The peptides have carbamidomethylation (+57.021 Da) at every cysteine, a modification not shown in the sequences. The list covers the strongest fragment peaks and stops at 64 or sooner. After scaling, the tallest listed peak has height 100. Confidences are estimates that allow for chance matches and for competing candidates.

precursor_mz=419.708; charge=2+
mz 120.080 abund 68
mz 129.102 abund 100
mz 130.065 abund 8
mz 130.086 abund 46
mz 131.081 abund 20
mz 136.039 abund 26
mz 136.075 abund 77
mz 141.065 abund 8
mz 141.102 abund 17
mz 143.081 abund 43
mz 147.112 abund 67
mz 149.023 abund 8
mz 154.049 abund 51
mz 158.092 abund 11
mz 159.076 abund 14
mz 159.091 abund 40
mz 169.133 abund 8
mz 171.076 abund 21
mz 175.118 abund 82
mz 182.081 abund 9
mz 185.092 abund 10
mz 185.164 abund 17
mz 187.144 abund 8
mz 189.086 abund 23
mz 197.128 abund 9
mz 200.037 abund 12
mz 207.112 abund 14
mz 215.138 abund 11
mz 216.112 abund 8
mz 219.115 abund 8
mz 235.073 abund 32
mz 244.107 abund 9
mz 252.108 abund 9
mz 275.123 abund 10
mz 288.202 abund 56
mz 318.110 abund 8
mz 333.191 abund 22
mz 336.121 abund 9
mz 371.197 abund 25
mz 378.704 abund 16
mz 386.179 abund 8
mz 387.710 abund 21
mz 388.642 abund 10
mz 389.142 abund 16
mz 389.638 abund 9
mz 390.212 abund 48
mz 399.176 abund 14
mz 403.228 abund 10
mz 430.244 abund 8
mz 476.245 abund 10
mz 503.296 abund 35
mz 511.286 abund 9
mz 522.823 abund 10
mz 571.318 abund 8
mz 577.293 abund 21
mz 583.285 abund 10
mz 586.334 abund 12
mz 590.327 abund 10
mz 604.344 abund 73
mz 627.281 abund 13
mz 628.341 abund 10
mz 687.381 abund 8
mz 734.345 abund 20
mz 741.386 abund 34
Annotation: {"129.102": "y1-H2O", "604.344": "y5", "147.112": "y1", "390.212": "y3", "130.086": "y1-NH3", "159.091": "W immonium", "503.296": "y4", "235.073": "b2", "333.191": "y2", "387.710": "precursor-CH4SO^2", "171.076": "b2-CH4SO", "734.345": "y6-NH3", "586.334": "y5-H2O", "336.121": "b3", "687.381": "y6-CH4SO", "318.110": "b3-H2O"}
Sequence: SM(ox)TLGWK - secure, 99%
Molecular formula: C37H59N9O11S; Theoretical neutral mass: 837.4055 Da; Cleavages seen: 5 of 6; From protein: Myomesin 2 (Myom2, Q14BI5); Position in protein: 726-732; Protein's organism: Mus musculus; Neutral mass: 837.401 Da; Order not fixed by the main ion series: S1-M2

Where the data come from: The sample was sourced from Mus musculus. Conditions of this sample: strain: C57BL/6J; material: quadriceps muscle; extract: multiplexed kinase inhibitor bead enrichment. Protease used: trypsin. For these measurements the instrument was Q Exactive HF and fragmentation was done by HCD.